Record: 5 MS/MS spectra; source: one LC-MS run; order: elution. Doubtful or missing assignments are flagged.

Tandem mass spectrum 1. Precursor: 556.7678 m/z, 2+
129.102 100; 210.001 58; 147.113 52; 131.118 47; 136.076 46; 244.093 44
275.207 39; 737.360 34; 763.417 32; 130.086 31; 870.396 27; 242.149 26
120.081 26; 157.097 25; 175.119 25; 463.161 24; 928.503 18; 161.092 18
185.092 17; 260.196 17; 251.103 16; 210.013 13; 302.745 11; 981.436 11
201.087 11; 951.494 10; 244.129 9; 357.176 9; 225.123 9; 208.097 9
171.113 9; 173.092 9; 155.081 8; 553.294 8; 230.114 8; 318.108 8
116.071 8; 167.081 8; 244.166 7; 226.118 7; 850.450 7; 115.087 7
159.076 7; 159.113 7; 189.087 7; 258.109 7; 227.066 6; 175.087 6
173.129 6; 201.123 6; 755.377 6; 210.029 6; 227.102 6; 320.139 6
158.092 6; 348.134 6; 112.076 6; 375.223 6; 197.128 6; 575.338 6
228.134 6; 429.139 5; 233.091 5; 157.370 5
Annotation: no ion series assigned
Sequence: none found

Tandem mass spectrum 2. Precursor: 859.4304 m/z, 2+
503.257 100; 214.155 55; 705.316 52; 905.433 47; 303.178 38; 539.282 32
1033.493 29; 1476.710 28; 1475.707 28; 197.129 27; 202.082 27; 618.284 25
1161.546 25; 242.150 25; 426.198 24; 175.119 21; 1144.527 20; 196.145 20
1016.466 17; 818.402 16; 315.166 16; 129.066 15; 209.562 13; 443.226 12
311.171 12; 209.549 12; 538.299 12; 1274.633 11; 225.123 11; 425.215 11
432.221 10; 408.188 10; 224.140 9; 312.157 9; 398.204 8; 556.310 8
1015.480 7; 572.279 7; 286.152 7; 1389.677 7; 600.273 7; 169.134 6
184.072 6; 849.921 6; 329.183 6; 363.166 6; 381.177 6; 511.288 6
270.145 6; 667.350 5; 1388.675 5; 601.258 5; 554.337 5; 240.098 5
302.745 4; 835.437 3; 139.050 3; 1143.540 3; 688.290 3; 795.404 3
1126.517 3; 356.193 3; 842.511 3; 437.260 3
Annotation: no ion series assigned
Sequence: unidentified

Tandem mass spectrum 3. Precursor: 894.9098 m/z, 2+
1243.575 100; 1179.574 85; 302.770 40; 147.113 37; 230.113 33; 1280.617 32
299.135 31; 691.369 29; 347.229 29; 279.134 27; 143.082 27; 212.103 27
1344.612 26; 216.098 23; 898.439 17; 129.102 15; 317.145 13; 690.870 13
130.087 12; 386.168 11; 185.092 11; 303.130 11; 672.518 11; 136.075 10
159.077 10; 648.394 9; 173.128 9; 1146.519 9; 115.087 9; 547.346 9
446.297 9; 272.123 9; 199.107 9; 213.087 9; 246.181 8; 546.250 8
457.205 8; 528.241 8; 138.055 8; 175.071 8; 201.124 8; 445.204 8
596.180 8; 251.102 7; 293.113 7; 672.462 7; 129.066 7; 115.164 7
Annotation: y11 at 1243.575 | y11-CH4SO at 1179.574 | y1 at 147.113 | b3 at 230.113 | y12-CH4SO at 1280.617 | b4-H2O at 299.135 | y3 at 347.229 | b2 at 143.082 | b3-H2O at 212.103 | y12 at 1344.612 | int(SQ) at 216.098 | y8 at 898.439 | y1-H2O at 129.102 | b4 at 317.145 | y1-NH3 at 130.087 | int(SSQ) at 303.130 | int(AS) at 159.077 | y6 at 648.394 | int(TV-CO) at 173.128 | y10 at 1146.519 | a2 at 115.087 | y5 at 547.346 | y4 at 446.297 | int(TP) at 199.107 | y2 at 246.181 | b6 at 546.250 | b6-H2O at 528.241 | int(SS) at 175.071 | int(TV) at 201.124 | b5 at 445.204
Sequence: AASSQTPTM[Oxidation]C[Methylthio]TTTVTVK (prob. 0.99)
Elemental formula: C71H125N19O28S3 | Explained intensity: 74%

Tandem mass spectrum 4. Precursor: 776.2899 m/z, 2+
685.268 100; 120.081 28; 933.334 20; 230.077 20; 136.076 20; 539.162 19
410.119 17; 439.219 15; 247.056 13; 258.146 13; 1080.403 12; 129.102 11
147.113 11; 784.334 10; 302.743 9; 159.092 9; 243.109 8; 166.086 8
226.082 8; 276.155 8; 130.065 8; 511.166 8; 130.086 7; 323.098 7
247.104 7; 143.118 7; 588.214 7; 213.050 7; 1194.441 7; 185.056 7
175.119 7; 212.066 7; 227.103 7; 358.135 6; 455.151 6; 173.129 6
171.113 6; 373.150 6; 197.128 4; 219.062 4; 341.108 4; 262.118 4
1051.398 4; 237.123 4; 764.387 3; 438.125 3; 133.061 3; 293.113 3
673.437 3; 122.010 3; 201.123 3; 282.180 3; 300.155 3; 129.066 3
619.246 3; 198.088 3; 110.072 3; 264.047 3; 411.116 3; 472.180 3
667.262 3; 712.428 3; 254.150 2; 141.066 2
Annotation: y5 at 685.268 | Imm-F at 120.081 | y7 at 933.334 | b2 at 230.077 | Imm-Y at 136.076 | int(PC[Methylthio]YE) at 539.162 | int(PC[Methylthio]Y) at 410.119 | y3 at 439.219 | int(PC[Methylthio]) at 247.056 | y2-H2O at 258.146 | y8 at 1080.403 | y1-H2O at 129.102 | y1 at 147.113 | y6 at 784.334 | int(NQ) at 243.109 | y2 at 276.155 | y1-NH3 at 130.086 | y4 at 588.214 | b2-NH3 at 213.050 | y9 at 1194.441 | b2-H2O at 212.066 | b3 at 358.135 | b4-NH3 at 455.151 | int(VP) at 197.128 | int(PC[Methylthio]-CO) at 219.062 | b3-NH3 at 341.108 | int(NF) at 262.118 | int(YE) at 293.113 | b5 at 619.246 | int(NFC[Methylthio]) at 411.116 | b4 at 472.180 | y5-H2O at 667.262
Sequence: DNQNFC[Methylthio]VPC[Methylthio]YEK (prob. 0.99)
Elemental formula: C64H94N16O21S4 | Explained intensity: 71%

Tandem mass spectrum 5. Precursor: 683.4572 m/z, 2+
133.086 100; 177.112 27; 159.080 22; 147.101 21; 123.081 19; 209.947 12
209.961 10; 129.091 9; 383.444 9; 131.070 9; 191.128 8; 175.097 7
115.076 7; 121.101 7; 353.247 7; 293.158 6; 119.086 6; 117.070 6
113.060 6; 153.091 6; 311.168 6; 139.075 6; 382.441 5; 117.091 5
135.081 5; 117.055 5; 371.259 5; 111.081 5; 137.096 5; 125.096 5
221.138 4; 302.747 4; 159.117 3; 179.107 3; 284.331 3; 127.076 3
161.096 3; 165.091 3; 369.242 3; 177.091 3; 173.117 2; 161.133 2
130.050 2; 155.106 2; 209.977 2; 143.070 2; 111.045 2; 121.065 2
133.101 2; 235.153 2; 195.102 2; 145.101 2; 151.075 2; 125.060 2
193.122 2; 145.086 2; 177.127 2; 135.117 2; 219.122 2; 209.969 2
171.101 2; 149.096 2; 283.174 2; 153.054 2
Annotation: no ion series assigned
Sequence: no peptide assigned

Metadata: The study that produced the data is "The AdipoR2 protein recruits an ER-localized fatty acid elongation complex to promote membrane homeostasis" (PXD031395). Organisms in this study: Caenorhabditis elegans and Homo sapiens. Conditions of this sample: strain: HEK293; material: cells; genotype: HA::AdipoR2 stable expression; extract: anti-HA immunoprecipitate; method: Q Exactive HF, HCD. The digest was prepared with trypsin. Fragment ions were generated by HCD.